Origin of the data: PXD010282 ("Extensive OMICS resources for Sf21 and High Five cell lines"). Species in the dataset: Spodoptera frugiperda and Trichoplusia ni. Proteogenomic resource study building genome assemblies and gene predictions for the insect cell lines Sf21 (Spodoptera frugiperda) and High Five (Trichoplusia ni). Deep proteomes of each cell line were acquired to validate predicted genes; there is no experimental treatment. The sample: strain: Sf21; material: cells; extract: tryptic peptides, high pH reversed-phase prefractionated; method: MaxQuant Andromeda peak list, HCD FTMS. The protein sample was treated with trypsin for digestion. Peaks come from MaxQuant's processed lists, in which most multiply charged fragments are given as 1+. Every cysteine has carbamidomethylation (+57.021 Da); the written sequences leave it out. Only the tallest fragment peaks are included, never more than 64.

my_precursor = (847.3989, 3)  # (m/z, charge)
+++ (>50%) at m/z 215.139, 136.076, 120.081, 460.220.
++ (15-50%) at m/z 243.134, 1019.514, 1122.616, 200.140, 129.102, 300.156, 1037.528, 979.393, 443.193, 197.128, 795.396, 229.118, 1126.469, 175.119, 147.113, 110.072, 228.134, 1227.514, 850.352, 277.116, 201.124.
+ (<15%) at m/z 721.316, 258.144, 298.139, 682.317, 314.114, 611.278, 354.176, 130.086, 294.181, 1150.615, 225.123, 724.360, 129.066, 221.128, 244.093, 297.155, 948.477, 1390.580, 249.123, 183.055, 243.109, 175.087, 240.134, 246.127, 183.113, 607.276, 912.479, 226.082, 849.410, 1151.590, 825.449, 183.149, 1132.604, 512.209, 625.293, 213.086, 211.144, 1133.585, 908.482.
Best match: EIIDSATHVALYTFEENEW[Oxidation]EK (moderate, 75%) / other (very low, 25%)
Precursor neutral mass: 2539.175 Da
Matched peaks: y1 at 147.113 | y4 at 607.276 | y5 at 721.316 | y6 at 850.352 | y7 at 979.393 | y8 at 1126.469 | y9 at 1227.514 | y10 at 1390.580 | b2 at 243.134 | b10 at 1037.528 | b11 at 1150.615 | y1-H2O at 129.102 | y1-NH3 at 130.086 | y2-H2O at 258.144 | y3-H2O at 460.220 | b2-H2O at 225.123 | b8-H2O at 849.410 | b9-H2O at 948.477 | b10-H2O at 1019.514 | b11-H2O at 1132.604 | a2 at 215.139 | a11 at 1122.616 | internal-ID-CO at 201.124 | internal-TF-CO at 221.128 | internal-EN-H2O at 226.082 | internal-ID at 229.118 | internal-EN at 244.093 | internal-TF at 249.123 | internal-FE at 277.116 | H immonium at 110.072 | F immonium at 120.081 | Y immonium at 136.076